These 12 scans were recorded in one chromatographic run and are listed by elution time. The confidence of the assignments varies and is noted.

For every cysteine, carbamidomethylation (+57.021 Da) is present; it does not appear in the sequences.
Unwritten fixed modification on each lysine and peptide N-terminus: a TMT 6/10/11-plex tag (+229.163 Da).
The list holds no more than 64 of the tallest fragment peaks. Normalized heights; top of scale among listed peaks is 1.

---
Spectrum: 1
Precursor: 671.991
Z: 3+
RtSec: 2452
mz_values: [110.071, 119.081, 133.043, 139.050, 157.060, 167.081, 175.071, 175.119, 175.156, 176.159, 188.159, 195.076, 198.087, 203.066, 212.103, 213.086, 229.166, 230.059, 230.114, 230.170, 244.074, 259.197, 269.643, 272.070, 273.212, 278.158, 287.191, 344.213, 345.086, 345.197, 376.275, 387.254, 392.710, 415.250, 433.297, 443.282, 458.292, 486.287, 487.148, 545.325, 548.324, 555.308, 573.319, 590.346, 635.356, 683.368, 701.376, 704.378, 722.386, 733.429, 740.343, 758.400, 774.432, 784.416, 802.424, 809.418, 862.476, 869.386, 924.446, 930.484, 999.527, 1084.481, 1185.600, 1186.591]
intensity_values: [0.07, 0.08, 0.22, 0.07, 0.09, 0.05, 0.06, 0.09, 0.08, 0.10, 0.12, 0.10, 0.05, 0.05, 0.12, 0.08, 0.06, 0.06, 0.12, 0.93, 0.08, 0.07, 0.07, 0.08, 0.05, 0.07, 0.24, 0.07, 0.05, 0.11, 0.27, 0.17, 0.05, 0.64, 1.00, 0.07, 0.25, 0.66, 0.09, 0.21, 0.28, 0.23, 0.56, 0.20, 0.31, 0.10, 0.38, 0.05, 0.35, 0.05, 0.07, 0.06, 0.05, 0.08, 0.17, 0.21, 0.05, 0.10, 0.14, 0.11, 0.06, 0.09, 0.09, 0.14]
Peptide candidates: {"GQASQTQCN(+0.98)SSSDGK": 0.90}
Species: Homo sapiens
Ion assignments: 376.28: y1 | 433.30: y2 | 548.32: y3 | 635.36: y4 | 722.39: y5 | 809.42: y6 | 924.45: y7 | 1084.48: y8 | 287.19: b1 | 415.25: b2 | 486.29: b3 | 573.32: b4 | 701.38: b5 | 802.42: b6 | 930.48: b7 | 704.38: y5-H2O | 555.31: b4-H2O | 683.37: b5-H2O | 784.42: b6-H2O | 259.20: a1 | 387.25: a2 | 458.29: a3 | 545.33: a4 | 774.43: a6 | 157.06: SS-H2O internal | 175.07: SS internal | 203.07: N(+0.98)S internal | 212.10: QT-H2O internal | 230.11: QT internal | 133.04: imm(C(cam)) | 230.17: tag ion

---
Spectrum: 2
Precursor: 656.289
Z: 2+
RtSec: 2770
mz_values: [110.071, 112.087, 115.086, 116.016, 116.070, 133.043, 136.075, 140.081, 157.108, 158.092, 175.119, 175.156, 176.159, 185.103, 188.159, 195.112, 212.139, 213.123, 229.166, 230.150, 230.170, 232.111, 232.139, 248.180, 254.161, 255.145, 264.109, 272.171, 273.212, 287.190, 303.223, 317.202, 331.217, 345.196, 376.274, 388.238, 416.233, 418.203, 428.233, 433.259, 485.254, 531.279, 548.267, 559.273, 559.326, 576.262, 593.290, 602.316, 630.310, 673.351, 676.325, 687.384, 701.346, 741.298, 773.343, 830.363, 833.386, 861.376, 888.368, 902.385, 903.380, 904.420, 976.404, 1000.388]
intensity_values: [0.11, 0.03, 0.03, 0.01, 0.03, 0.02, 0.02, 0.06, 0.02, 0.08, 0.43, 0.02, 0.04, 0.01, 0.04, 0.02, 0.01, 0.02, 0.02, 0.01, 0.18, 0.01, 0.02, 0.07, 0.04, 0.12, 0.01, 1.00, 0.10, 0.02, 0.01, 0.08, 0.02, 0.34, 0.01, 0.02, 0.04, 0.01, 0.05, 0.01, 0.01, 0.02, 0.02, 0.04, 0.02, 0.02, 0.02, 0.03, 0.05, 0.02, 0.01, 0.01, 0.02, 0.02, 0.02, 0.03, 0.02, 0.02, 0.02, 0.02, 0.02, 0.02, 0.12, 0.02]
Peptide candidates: unidentified

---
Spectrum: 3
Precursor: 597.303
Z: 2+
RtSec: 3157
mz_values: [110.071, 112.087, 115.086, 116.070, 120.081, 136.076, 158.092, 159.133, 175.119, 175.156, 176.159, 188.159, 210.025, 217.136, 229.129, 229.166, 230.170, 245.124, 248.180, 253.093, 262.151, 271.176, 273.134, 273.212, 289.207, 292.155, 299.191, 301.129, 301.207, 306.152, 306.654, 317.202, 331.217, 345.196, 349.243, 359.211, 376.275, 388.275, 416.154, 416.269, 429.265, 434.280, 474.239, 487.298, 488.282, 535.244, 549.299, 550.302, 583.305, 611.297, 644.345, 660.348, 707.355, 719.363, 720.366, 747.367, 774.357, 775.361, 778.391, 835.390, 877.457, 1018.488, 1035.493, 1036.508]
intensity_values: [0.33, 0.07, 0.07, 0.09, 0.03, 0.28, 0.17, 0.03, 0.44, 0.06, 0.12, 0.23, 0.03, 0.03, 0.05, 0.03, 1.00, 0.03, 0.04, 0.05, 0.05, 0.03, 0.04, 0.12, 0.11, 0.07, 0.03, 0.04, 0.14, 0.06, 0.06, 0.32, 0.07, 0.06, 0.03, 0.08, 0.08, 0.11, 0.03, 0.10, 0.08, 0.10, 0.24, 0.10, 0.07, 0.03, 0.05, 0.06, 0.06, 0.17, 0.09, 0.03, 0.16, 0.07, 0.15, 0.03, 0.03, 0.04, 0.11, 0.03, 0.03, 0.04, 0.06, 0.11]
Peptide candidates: {"EDHYMLR selected as M+1": 0.95}
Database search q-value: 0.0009
Species: Homo sapiens
Ion assignments: 175.12: y1 | 719.36: y5 | 359.21: b1 | 474.24: b2 | 611.30: b3 | 774.36: b4 | 1018.49: b6 | 158.09: y1-NH3 | 271.18: y2-NH3 | 331.22: a1 | 583.31: a3 | 416.15: DHY internal | 110.07: imm(H) | 112.09: imm(R-NH3) | 136.08: imm(Y) | 230.17: tag ion | 720.37: y5 M+1 | 775.36: b4 M+1

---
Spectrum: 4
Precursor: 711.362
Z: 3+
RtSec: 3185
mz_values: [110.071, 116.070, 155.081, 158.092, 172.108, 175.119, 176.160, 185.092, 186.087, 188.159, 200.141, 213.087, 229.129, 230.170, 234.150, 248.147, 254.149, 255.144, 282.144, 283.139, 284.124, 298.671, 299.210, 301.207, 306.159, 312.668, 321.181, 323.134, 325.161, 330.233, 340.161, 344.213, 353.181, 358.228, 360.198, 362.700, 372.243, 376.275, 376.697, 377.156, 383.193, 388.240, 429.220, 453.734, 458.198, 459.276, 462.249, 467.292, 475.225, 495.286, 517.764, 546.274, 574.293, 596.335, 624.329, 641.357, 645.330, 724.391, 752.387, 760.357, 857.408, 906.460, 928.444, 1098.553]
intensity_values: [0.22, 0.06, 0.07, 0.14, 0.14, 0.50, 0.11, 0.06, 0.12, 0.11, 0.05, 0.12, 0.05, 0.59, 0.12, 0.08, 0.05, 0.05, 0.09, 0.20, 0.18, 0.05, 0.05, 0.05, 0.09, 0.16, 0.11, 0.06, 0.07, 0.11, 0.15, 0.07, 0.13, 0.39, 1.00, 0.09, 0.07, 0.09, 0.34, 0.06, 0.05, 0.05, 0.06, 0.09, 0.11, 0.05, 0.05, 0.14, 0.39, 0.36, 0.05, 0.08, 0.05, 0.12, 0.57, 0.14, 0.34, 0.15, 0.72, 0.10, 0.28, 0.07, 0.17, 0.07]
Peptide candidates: {"QHEQPGQGIAPDAVN(+0.98)GQR": 0.99}
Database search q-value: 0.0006
Species: Homo sapiens
Ion assignments: 175.12: y1 | 360.20: y3 | 475.23: y4 | 574.29: y5 | 645.33: y6 | 760.36: y7 | 857.41: y8 | 928.44: y9 | 1098.55: y11 | 358.23: b1 | 495.29: b2 | 248.15: b2^2+ | 624.33: b3 | 312.67: b3^2+ | 752.39: b4 | 376.70: b4^2+ | 906.46: b6 | 453.73: b6^2+ | 517.76: b7^2+ | 546.27: b8^2+ | 158.09: y1-NH3 | 458.20: y4-NH3 | 330.23: a1 | 467.29: a2 | 596.34: a3 | 724.39: a4 | 155.08: PG internal | 185.09: PD-CO internal | 186.09: GQ internal | 213.09: PD internal | 283.14: QPG internal | 284.12: APD internal | 340.16: PGQG internal | 383.19: PDAV internal | 110.07: imm(H) | 230.17: tag ion

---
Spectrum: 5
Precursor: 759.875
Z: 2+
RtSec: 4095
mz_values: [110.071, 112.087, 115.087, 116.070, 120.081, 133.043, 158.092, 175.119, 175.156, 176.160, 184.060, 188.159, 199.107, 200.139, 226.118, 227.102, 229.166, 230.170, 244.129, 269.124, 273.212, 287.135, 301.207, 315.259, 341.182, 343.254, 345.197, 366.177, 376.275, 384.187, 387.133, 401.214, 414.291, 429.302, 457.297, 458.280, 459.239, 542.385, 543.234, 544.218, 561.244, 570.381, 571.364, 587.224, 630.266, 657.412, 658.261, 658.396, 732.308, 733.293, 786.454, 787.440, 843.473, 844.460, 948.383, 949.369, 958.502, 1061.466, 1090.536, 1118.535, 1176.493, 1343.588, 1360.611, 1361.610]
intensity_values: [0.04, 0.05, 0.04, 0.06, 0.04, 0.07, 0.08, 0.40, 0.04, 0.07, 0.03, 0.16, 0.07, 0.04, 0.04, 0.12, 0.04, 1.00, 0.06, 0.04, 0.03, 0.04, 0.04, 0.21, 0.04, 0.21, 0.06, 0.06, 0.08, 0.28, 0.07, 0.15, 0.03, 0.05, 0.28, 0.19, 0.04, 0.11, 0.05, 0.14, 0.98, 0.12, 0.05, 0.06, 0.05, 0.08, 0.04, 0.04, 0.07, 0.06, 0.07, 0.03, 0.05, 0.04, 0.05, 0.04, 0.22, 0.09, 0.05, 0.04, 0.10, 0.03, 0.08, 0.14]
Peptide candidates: {"IN(+0.98)ISEGNCPER": 0.80, "INISEGN(+0.98)CPER": 0.20}
Positional isomers that this scan does not fully resolve.
Ion assignments, assuming the first: 175.12: y1 | 401.21: y3 | 561.24: y4 | 732.31: y6 | 948.38: y8 | 1061.47: y9 | 1176.49: y10 | 343.25: b1 | 458.28: b2 | 571.36: b3 | 658.40: b4 | 787.44: b5 | 844.46: b6 | 958.50: b7 | 1118.54: b8 | 158.09: y1-NH3 | 287.14: y2-NH3 | 384.19: y3-NH3 | 543.23: y4-H2O | 544.22: y4-NH3 | 658.26: y5-NH3 | 315.26: a1 | 1090.54: a8 | 199.11: PE-CO internal | 227.10: PE internal | 387.13: CPE internal | 112.09: imm(R-NH3) | 133.04: imm(C(cam)) | 230.17: tag ion

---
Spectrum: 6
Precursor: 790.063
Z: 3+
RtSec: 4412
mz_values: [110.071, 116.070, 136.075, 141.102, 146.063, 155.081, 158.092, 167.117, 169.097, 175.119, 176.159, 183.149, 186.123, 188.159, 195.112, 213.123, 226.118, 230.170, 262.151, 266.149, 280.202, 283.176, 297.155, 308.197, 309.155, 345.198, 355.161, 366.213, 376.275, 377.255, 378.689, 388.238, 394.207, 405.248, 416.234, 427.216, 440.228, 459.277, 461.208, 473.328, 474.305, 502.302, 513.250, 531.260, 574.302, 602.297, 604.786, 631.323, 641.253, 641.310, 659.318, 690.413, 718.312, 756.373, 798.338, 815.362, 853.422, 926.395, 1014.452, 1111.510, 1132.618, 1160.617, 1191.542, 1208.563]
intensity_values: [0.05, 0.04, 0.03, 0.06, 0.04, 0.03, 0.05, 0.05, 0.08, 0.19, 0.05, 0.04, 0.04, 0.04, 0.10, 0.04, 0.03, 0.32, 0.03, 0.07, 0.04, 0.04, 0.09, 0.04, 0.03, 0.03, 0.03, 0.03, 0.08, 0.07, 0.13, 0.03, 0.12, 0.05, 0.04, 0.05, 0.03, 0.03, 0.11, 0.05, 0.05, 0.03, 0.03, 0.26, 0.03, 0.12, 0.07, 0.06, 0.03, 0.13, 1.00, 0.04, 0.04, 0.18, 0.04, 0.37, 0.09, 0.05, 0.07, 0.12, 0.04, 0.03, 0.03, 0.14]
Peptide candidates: {"EGDAGPET(+79.97)S(+79.97)TAVEKK selected as M+2": 0.15, "EGDAGPET(+79.97)ST(+79.97)AVEKK selected as M+2": 0.15, "EGDAGPETS(+79.97)T(+79.97)AVEKK selected as M+2": 0.10}
Positional isomers that this scan does not fully resolve.
Ion assignments, assuming the first: 376.28: y1 | 416.23: b2 | 531.26: b3 | 602.30: b4 | 659.32: b5 | 756.37: b6 | 513.25: b3-H2O | 641.31: b5-H2O | 388.24: a2 | 574.30: a4 | 631.32: a5 | 226.12: AGP internal | 355.16: AGPE internal | 230.17: tag ion

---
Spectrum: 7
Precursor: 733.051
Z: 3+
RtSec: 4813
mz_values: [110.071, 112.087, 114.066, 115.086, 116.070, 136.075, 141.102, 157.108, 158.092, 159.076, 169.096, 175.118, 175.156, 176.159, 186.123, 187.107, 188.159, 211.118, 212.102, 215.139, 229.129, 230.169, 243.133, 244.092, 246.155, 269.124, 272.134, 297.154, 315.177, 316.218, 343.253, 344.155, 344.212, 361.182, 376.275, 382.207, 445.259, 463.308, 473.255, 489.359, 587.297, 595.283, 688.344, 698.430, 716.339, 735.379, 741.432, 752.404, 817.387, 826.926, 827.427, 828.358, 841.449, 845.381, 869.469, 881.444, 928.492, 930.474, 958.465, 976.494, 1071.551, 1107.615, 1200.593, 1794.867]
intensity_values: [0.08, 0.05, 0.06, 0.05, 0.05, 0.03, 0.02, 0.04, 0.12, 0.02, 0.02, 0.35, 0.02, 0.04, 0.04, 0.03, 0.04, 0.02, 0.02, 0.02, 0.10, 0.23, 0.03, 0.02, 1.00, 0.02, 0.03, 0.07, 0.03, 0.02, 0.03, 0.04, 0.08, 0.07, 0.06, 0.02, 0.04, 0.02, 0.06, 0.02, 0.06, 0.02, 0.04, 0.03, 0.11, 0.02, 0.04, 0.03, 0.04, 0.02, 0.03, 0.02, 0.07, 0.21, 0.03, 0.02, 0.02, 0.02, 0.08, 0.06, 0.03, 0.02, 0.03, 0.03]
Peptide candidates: {"NENEEILERPAQLAN(+0.98)AR": 0.99}
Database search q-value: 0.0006
Species: Homo sapiens
Ion assignments: 175.12: y1 | 246.16: y2 | 361.18: y3 | 841.45: y8 | 344.21: b1 | 473.26: b2 | 587.30: b3 | 716.34: b4 | 845.38: b5 | 958.47: b6 | 1071.55: b7 | 1200.59: b8 | 826.93: b12^2+ | 976.49: b15^2+ | 157.11: y1-H2O | 158.09: y1-NH3 | 229.13: y2-NH3 | 344.16: y3-NH3 | 828.36: b5-NH3 | 316.22: a1 | 445.26: a2 | 688.34: a4 | 817.39: a5 | 930.47: a6 | 141.10: PA-CO internal | 169.10: PA internal | 215.14: EI-CO internal | 243.13: EI internal | 244.09: EN internal | 297.15: PAQ internal | 112.09: imm(R-NH3) | 230.17: tag ion | 827.43: b12^2+ M+1

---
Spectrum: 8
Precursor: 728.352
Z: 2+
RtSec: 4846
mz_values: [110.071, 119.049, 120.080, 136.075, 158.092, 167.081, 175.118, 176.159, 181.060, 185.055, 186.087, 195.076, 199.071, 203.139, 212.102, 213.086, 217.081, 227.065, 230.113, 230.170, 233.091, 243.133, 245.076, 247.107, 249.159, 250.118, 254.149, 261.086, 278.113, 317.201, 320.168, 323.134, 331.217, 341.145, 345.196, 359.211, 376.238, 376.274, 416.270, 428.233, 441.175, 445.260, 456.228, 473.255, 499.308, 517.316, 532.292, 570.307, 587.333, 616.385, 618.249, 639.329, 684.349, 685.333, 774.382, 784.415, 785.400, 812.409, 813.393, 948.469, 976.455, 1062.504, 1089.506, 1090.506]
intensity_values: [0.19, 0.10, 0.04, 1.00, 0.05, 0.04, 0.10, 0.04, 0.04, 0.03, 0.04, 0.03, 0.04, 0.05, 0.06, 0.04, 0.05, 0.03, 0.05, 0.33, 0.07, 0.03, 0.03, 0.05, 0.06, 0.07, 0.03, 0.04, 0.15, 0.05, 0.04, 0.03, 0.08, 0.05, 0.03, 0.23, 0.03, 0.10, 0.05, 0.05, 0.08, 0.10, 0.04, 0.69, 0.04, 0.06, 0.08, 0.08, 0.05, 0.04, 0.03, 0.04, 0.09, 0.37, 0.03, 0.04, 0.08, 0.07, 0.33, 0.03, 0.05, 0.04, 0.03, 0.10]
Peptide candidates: {"ENPN(+0.98)QYNYIA": 0.95}
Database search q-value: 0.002
Species: Homo sapiens
Ion assignments: 203.14: y2 | 359.21: b1 | 473.26: b2 | 570.31: b3 | 685.33: b4 | 813.39: b5 | 976.46: b6 | 1090.51: b7 | 456.23: b2-NH3 | 331.22: a1 | 445.26: a2 | 785.40: a5 | 1062.50: a7 | 212.10: NP internal | 213.09: PN(+0.98) internal | 250.12: YN-CO internal | 278.11: YN internal | 341.15: PN(+0.98)Q internal | 441.18: YNY internal | 618.25: PN(+0.98)QYN internal | 136.08: imm(Y) | 230.17: tag ion

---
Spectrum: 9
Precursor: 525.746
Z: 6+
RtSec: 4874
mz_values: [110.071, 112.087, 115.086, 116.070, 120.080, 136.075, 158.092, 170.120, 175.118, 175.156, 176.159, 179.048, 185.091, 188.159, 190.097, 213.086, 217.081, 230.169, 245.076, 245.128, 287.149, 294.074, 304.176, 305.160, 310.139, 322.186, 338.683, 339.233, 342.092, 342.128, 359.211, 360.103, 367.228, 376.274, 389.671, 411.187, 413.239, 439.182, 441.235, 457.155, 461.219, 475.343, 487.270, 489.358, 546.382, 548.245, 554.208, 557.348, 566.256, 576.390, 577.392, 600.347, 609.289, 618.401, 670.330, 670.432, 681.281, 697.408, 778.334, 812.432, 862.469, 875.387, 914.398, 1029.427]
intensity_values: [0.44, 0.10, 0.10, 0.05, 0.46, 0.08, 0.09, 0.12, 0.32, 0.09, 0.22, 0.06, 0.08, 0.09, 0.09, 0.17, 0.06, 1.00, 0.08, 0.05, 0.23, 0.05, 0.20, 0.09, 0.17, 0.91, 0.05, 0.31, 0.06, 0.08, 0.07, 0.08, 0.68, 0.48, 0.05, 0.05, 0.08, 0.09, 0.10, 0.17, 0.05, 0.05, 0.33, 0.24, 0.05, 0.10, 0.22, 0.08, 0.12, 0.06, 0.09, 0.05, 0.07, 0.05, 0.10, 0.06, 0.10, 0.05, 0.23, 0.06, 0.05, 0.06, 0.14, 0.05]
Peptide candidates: {"HPPDEDFRGPPDEDFRHPPDEDFR selected as M+1": 0.90}
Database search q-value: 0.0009
Species: Homo sapiens
Ion assignments: 175.12: y1 | 322.19: y2 | 566.26: y4 | 681.28: y5 | 778.33: y6 | 389.67: y6^2+ | 875.39: y7 | 367.23: b1 | 338.68: b4^2+ | 158.09: y1-NH3 | 304.18: y2-H2O | 305.16: y2-NH3 | 548.25: y4-H2O | 339.23: a1 | 310.14: PPD internal | 342.09: DED-H2O internal | 342.13: PDE internal | 360.10: DED internal | 439.18: PPDE internal | 441.24: FRH internal | 457.16: PDED internal | 554.21: PPDED internal | 110.07: imm(H) | 112.09: imm(R-NH3) | 120.08: imm(F) | 230.17: tag ion

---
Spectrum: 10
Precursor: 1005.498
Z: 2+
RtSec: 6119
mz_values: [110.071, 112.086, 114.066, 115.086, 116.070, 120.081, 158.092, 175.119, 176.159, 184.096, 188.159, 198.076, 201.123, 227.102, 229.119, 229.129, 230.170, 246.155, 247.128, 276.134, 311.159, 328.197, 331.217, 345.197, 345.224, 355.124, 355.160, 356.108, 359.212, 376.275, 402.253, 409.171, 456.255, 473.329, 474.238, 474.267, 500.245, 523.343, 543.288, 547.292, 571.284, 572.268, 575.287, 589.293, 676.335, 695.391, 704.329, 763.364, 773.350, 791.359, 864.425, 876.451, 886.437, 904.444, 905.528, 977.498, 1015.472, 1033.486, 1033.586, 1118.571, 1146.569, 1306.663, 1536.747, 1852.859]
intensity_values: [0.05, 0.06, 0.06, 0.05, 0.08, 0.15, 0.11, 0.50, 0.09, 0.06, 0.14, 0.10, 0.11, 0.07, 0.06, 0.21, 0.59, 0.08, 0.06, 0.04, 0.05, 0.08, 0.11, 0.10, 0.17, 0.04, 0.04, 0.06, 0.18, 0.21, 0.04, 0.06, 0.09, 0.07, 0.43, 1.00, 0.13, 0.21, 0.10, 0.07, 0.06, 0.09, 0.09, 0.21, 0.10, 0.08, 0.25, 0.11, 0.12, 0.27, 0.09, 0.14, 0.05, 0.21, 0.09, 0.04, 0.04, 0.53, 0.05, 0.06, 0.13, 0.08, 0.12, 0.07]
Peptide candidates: {"EDTESLEIFQN(+0.98)EVAR": 0.99}
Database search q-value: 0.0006
Species: Homo sapiens
Ion assignments: 175.12: y1 | 246.16: y2 | 345.22: y3 | 474.27: y4 | 589.29: y5 | 864.43: y7 | 977.50: y8 | 1306.66: y11 | 359.21: b1 | 474.24: b2 | 575.29: b3 | 704.33: b4 | 791.36: b5 | 904.44: b6 | 1033.49: b7 | 1146.57: b8 | 158.09: y1-NH3 | 229.13: y2-NH3 | 328.20: y3-NH3 | 456.26: y4-H2O | 571.28: y5-H2O | 572.27: y5-NH3 | 773.35: b5-H2O | 886.44: b6-H2O | 1015.47: b7-H2O | 331.22: a1 | 547.29: a3 | 676.34: a4 | 763.36: a5 | 876.45: a6 | 1118.57: a8 | 201.12: SL internal | 229.12: EV internal | 276.13: FQ internal | 112.09: imm(R-NH3) | 120.08: imm(F) | 230.17: tag ion

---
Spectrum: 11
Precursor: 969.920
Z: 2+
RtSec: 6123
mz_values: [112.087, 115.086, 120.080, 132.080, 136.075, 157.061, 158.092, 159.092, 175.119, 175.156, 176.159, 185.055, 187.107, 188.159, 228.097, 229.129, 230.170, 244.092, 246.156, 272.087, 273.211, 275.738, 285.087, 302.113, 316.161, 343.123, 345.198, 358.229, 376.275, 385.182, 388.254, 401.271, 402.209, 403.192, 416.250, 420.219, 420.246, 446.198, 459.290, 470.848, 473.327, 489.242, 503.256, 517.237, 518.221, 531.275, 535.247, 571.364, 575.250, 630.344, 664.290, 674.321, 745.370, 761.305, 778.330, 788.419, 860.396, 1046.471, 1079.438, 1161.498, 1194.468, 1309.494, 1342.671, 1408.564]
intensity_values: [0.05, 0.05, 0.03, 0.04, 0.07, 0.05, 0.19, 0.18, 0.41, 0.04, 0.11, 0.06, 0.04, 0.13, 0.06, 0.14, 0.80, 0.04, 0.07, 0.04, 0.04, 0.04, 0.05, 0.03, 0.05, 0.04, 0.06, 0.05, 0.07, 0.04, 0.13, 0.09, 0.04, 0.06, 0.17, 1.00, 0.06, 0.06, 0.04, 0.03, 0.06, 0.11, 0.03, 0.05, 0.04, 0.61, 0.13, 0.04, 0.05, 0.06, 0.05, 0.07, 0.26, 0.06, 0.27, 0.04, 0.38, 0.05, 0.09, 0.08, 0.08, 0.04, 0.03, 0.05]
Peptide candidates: {"WDVDDWDNEN(+0.98)SSAR": 0.99}
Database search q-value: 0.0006
Species: Homo sapiens
Ion assignments: 175.12: y1 | 246.16: y2 | 420.22: y4 | 535.25: y5 | 664.29: y6 | 778.33: y7 | 1079.44: y9 | 1194.47: y10 | 1309.49: y11 | 1408.56: y12 | 416.25: b1 | 531.28: b2 | 630.34: b3 | 745.37: b4 | 860.40: b5 | 1046.47: b6 | 1161.50: b7 | 158.09: y1-NH3 | 229.13: y2-NH3 | 316.16: y3-NH3 | 402.21: y4-H2O | 403.19: y4-NH3 | 517.24: y5-H2O | 518.22: y5-NH3 | 761.31: y7-NH3 | 388.25: a1 | 244.09: NE internal | 302.11: DW internal | 112.09: imm(R-NH3) | 159.09: imm(W) | 230.17: tag ion

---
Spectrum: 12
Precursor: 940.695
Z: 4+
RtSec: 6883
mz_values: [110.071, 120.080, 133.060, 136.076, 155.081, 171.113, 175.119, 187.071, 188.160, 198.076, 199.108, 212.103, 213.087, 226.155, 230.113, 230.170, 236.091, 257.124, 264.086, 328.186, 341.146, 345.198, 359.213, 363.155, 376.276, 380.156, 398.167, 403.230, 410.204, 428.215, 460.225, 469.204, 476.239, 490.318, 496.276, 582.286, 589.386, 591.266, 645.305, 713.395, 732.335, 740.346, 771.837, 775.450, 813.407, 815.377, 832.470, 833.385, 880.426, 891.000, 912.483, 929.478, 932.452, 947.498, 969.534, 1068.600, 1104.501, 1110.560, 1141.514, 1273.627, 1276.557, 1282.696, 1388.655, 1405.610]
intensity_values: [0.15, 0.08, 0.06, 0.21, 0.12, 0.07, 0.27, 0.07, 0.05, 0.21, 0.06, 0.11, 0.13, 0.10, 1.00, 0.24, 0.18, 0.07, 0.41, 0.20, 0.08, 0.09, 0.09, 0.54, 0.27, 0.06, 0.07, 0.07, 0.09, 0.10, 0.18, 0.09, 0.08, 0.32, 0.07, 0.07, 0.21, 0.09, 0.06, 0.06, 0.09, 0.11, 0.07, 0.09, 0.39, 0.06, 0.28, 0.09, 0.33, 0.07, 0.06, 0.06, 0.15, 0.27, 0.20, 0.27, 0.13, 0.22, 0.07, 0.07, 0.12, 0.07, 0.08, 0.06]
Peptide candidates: {"DDQGSTVGN(+0.98)GDQHPLGLDEDLLGPGVAEGEGAPTPN selected as M+1": 0.90}
Species: Homo sapiens
Ion assignments: 133.06: y1 | 230.11: y2 | 428.22: y4 | 345.20: b1 | 460.23: b2 | 645.31: b4 | 732.34: b5 | 833.39: b6 | 932.45: b7 | 1104.50: b9 | 1276.56: b11 | 212.10: y2-H2O | 213.09: y2-NH3 | 410.20: y4-H2O | 815.38: b6-H2O | 496.28: PLGLD internal | 110.07: imm(H) | 230.17: tag ion

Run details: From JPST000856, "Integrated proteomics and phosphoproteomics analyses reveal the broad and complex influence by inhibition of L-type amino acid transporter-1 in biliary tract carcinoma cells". Sample organism: Homo sapiens. Cells treated with JPH203 for 1 day; proteins digested, TMT-labelled, phosphopeptides enriched by immobilized metal affinity chromatography (IMAC) or whole proteome analysed; fractionated; LC-MS/MS on Q Exactive with MS2-based TMT quantitation. Experimental condition: strain: KKU-213; material: biliary tract cancer cells; extract: whole proteome. Peptides were generated by digestion with trypsin. Spectra from Q Exactive.